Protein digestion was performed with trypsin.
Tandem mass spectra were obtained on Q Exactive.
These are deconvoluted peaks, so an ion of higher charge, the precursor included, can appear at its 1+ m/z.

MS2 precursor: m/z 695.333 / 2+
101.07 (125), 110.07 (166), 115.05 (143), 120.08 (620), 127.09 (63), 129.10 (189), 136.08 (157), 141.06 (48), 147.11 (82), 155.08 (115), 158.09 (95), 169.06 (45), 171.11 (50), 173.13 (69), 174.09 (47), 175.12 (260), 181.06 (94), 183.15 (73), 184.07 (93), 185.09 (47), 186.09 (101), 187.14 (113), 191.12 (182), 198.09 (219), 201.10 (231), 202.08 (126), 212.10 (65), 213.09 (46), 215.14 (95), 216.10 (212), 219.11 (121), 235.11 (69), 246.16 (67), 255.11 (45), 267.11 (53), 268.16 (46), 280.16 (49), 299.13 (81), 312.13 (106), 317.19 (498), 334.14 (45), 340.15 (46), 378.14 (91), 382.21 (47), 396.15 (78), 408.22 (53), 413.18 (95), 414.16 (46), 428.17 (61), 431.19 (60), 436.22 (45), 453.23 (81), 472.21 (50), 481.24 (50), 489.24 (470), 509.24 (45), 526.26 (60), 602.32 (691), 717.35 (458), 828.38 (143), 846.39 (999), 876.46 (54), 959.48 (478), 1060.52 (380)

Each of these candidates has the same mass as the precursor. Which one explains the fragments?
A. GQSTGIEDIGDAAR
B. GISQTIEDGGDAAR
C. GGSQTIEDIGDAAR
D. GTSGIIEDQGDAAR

Select C (GGSQTIEDIGDAAR). Count the b and y ions that match: 10 for A, 5 for B, 12 for C and 5 for D.

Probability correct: 99%
Annotation: 101.07 [imm(Q)], 115.05 [b2], 158.09 [y1-NH3], 171.11 [int IG], 174.09 [a3], 175.12 [y1], 184.07 [b3-H2O], 187.14 [int TI-CO], 198.09 [int SQ-H2O], 202.08 [b3], 215.14 [int TI], 216.10 [int SQ], 246.16 [y2], 312.13 [b4-H2O], 317.19 [y3], 413.18 [b5-H2O], 414.16 [b5-NH3], 431.19 [b5], 472.21 [y5-NH3], 489.24 [y5], 526.26 [b6-H2O], 602.32 [y6], 717.35 [y7], 828.38 [y8-H2O], 846.39 [y8], 959.48 [y9], 1060.52 [y10]